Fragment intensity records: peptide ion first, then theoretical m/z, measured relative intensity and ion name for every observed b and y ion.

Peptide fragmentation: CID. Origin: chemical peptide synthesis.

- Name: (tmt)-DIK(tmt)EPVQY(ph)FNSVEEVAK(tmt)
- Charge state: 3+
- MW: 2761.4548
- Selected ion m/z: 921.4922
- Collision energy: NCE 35
peak_mz | int | Ion
----- | ----- | -----
273.694 | 10 | y3^2
345.197 | 200 | b1
376.276 | 350 | y1
408.273 | 130 | b3^2
447.313 | 530 | y2
458.281 | 70 | b2
472.794 | 1000 | b4^2
521.321 | 80 | b5^2
546.381 | 380 | y3
570.855 | 300 | b6^2
626.343 | 80 | y9^2
634.884 | 720 | b7^2
675.424 | 410 | y4
747.858 | 310 | y10^2
756.399 | 450 | b8^2
804.466 | 960 | y5
811.887 | 30 | y11^2
815.539 | 430 | b3
829.933 | 540 | b9^2
861.421 | 390 | y12^2
886.955 | 850 | b10^2
903.535 | 770 | y6
909.947 | 220 | y13^2
930.471 | 190 | b11^2
944.582 | 330 | b4
974.469 | 40 | y14^2
980.005 | 280 | b12^2
990.567 | 420 | y7
1041.635 | 20 | b5
1044.526 | 590 | b13^2
1104.610 | 440 | y8
1109.048 | 740 | b14^2
1140.703 | 260 | b6
1153.098 | 160 | y15^2
1158.582 | 510 | b15^2
1194.100 | 440 | b16^2
1209.640 | 530 | y16^2
1251.678 | 160 | y9
1268.761 | 100 | b7
1494.708 | 60 | y10
1511.791 | 20 | b8
1622.766 | 70 | y11
1818.888 | 80 | y13

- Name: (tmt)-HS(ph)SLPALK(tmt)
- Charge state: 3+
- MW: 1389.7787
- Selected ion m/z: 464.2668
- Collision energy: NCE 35
peak_mz | int | Ion
----- | ----- | -----
311.133 | 70 | b3^2
329.228 | 1000 | y4^2
367.229 | 100 | b1
376.276 | 170 | y1
385.771 | 30 | y5^2
429.287 | 30 | y6^2
451.720 | 120 | b6^2
489.360 | 140 | y2
508.262 | 100 | b7^2
512.786 | 10 | y7^2
560.397 | 70 | y3
621.260 | 10 | b3
657.450 | 110 | y4
734.344 | 310 | b4
770.534 | 150 | y5
831.396 | 10 | b5

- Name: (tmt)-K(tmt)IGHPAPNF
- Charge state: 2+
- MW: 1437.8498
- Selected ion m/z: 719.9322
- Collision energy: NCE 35
peak_mz | int | Ion
----- | ----- | -----
280.129 | 30 | y2
377.182 | 320 | y3
448.219 | 300 | y4
496.326 | 160 | b5^2
531.845 | 1000 | b6^2
545.272 | 250 | y5
580.371 | 150 | b7^2
587.428 | 160 | b1
637.393 | 360 | b8^2
682.331 | 50 | y6
700.512 | 190 | b2
739.352 | 40 | y7
757.534 | 120 | b3
852.436 | 70 | y8
894.593 | 620 | b4
991.645 | 30 | b5
1062.682 | 320 | b6

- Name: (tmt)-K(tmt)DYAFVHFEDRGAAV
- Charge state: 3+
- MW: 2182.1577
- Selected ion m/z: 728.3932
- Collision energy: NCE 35
peak_mz | int | Ion
----- | ----- | -----
237.145 | 22 | y5^2
260.160 | 55 | y3
294.218 | 44 | b1^2
351.731 | 472 | b2^2
432.714 | 143 | y8^2
468.781 | 330 | b4^2
473.283 | 341 | y5
501.244 | 264 | y9^2
542.316 | 1000 | b5^2
550.778 | 55 | y10^2
587.428 | 264 | b1
588.310 | 417 | y6
591.850 | 890 | b6^2
624.312 | 99 | y11^2
660.379 | 780 | b7^2
702.455 | 428 | b2
717.353 | 374 | y7
733.913 | 99 | b8^2
741.362 | 77 | y13^2
798.876 | 374 | y14^2
855.948 | 461 | b10^2
864.421 | 670 | y8
865.518 | 341 | b3
933.999 | 22 | b11^2
936.555 | 132 | b4
962.510 | 55 | b12^2
998.028 | 66 | b13^2
1001.480 | 637 | y9
1033.547 | 77 | b14^2
1083.624 | 176 | b5
1100.548 | 132 | y10
1182.692 | 264 | b6
1247.617 | 88 | y11
1318.654 | 33 | y12
1319.751 | 22 | b7
1481.717 | 121 | y13

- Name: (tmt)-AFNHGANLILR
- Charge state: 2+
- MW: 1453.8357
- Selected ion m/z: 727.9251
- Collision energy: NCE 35
peak_mz | int | Ion
----- | ----- | -----
288.203 | 40 | y2
301.207 | 190 | b1
378.703 | 70 | b5^2
401.287 | 40 | y3
414.222 | 90 | b6^2
447.269 | 60 | y8^2
448.276 | 190 | b2
471.243 | 710 | b7^2
504.291 | 60 | y9^2
514.371 | 260 | y4
527.785 | 1000 | b8^2
562.319 | 310 | b3
577.825 | 100 | y10^2
584.327 | 450 | b9^2
628.414 | 60 | y5
640.869 | 170 | b10^2
699.378 | 470 | b4
756.473 | 460 | y7
827.436 | 80 | b6
893.532 | 410 | y8
941.479 | 90 | b7
1007.574 | 290 | y9
1054.563 | 130 | b8
1154.643 | 350 | y10
1167.647 | 190 | b9
1280.731 | 270 | b10

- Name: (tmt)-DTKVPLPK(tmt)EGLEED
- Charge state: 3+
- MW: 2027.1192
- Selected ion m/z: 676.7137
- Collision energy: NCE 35
peak_mz | int | Ion
----- | ----- | -----
263.087 | 10 | y2
337.208 | 30 | b4^2
345.197 | 50 | b1
385.734 | 90 | b5^2
392.130 | 70 | y3
442.276 | 300 | b6^2
490.803 | 10 | b7^2
505.214 | 20 | y4
524.772 | 20 | y7^2
562.235 | 90 | y5
573.298 | 1000 | y8^2
574.340 | 660 | b3
629.840 | 50 | y9^2
669.431 | 260 | b8^2
691.278 | 80 | y6
727.901 | 120 | y11^2
733.953 | 250 | b9^2
762.464 | 110 | b10^2
770.461 | 40 | b5
791.948 | 20 | y12^2
819.006 | 550 | b11^2
842.472 | 20 | y13^2
883.545 | 700 | b6
948.048 | 20 | b13^2
1048.536 | 20 | y7
1145.589 | 260 | y8
1258.673 | 10 | y9
1355.726 | 80 | y10

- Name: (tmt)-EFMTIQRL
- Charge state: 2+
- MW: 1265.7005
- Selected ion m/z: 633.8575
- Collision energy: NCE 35
peak_mz | int | Ion
----- | ----- | -----
359.213 | 286 | b1
381.221 | 95 | y6^2
416.262 | 48 | y3
506.281 | 190 | b2
529.346 | 48 | y4
568.310 | 1000 | b7^2
738.369 | 286 | b4
761.434 | 95 | y6
851.453 | 286 | b5
908.502 | 381 | y7
979.512 | 190 | b6

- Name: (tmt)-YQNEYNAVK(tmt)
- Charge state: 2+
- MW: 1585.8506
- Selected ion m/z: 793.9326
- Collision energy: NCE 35
peak_mz | int | Ion
----- | ----- | -----
376.276 | 1000 | y1
393.234 | 430 | b1
475.344 | 400 | y2
521.292 | 390 | b2
546.381 | 370 | y3
635.335 | 310 | b3
660.424 | 410 | y4
764.378 | 880 | b4
823.488 | 720 | y5
927.441 | 420 | b5
952.530 | 270 | y6
1041.484 | 470 | b6
1066.573 | 470 | y7
1112.521 | 740 | b7
1194.632 | 480 | y8
1211.589 | 880 | b8